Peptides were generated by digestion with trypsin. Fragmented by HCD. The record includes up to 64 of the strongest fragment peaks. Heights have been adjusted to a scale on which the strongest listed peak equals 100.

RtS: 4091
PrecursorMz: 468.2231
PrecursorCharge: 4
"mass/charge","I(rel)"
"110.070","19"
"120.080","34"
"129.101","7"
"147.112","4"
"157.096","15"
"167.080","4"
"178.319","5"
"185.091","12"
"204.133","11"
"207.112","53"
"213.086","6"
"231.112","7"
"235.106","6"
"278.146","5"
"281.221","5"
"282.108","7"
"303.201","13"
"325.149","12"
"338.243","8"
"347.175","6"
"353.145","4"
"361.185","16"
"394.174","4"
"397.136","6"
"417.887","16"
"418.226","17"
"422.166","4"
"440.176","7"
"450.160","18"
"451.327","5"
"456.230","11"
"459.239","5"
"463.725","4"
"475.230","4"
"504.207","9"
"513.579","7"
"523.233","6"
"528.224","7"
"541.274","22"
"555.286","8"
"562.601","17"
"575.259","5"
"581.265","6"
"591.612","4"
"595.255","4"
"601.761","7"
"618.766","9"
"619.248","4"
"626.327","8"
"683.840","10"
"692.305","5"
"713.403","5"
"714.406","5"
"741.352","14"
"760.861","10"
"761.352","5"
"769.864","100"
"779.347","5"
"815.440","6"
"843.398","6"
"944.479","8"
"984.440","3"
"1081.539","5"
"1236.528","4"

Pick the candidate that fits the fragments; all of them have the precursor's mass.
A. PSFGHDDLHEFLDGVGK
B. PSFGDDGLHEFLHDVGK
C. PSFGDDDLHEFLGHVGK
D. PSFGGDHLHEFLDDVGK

Pick B, PSFGDDGLHEFLHDVGK. In terms of matched b and y ions, the counts are 12 for A, 27 for B, 18 for C and 13 for D.

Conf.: 0.99
Peak labels: 110.070 = immonium H, 120.080 = immonium F, 129.101 = y1-H2O, 147.112 = y1, 157.096 = a2, 167.080 = b2-H2O, 185.091 = b2, 204.133 = y2, 207.112 = internal SF-CO, 235.106 = internal SF, 278.146 = y5 2+, 303.201 = y3, 361.185 = y9 3+, 417.887 = y11 3+, 418.226 = y4, 456.230 = y12 3+, 463.725 = parent-H2O 4+, 504.207 = b5, 513.579 = y14 3+, 523.233 = b14 3+, 528.224 = b10 2+, 541.274 = y9 2+, 555.286 = y5, 562.601 = y15 3+, 575.259 = b16 3+, 591.612 = y16 3+, 601.761 = b11 2+, 626.327 = y11 2+, 683.840 = y12 2+, 741.352 = y13 2+, 760.861 = y14-H2O 2+, 761.352 = y14-NH3 2+, 769.864 = y14 2+, 815.440 = y7, 843.398 = y15 2+, 944.479 = y8, 1081.539 = y9